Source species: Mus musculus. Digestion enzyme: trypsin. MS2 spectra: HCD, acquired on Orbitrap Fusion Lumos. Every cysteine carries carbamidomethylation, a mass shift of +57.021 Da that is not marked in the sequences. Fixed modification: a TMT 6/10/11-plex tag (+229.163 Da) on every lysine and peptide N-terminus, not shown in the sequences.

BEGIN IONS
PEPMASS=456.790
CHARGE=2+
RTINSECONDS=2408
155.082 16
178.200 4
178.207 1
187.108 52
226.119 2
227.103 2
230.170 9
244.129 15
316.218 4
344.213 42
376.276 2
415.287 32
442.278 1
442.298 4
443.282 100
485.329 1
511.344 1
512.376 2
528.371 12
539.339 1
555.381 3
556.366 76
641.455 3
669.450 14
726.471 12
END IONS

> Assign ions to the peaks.
y2 +PA at 187.108; y3 +G at 244.129; b1 +N at 344.213; b2 +V at 443.282; b3 +I at 556.366; b4 +I at 669.450; b5 +G at 726.471; y3-18 at 226.119; b3-17 at 539.339; a1 at 316.218; a2 at 415.287; a3 at 528.371; a4 at 641.455; internal GP at 155.082; tag ion at 230.170

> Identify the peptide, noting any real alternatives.
NVIIGPA (99%)

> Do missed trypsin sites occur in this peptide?
None were missed.